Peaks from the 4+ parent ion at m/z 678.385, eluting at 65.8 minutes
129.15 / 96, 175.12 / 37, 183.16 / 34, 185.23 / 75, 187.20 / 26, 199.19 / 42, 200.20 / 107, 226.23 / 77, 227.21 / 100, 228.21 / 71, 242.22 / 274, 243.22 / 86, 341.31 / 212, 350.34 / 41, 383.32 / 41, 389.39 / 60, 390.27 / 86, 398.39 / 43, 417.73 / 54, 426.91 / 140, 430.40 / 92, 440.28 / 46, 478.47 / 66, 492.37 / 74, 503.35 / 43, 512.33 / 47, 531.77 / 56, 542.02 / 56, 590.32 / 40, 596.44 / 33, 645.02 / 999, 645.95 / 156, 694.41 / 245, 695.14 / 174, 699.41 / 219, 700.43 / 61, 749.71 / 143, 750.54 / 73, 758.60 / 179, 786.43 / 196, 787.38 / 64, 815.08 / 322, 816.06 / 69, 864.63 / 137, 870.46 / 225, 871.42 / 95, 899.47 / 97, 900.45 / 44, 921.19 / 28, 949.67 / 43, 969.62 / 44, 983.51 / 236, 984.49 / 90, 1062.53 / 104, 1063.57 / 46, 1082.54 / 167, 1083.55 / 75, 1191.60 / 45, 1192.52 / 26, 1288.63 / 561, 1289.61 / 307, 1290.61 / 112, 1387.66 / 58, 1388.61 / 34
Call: NKPATLSTGLVIQVPEYLSPGEKIR
ID confidence: 99%
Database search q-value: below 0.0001; Residues whose order the peaks leave open: N1-T5, L6-T8, P20-I24
Labelled peaks:
y_11++	645.02
y_11	1288.63
y_14++	815.08
y_11 isotope	1289.61
y_12++ or b_7-H2O	694.41
b_10	983.51
b_9	870.46
y_6	699.41
y_7	786.43
y_13++	758.60
b_11	1082.54
y_15++	864.63
y_9	1062.53
y_8	899.47
b_9 isotope	871.42
b_10 isotope	984.49
b_10++	492.37
y_7 isotope	787.38
y_6 isotope	700.43
y_12	1387.66
y_9++	531.77
b_11++	542.02
b_5	512.33
y_9 isotope	1063.57
y_10	1191.60
y_8 isotope	900.45
y_17++	949.67
y_6++	350.34
y_1	175.12
y_12 isotope	1388.61
y_10++	596.44
y_16++	921.19
y_10 isotope	1192.52

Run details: Digestion protease: trypsin. Fragmentation by HCD; spectra measured on Orbitrap Fusion. The fragment scans are low resolution (about ±0.5 m/z).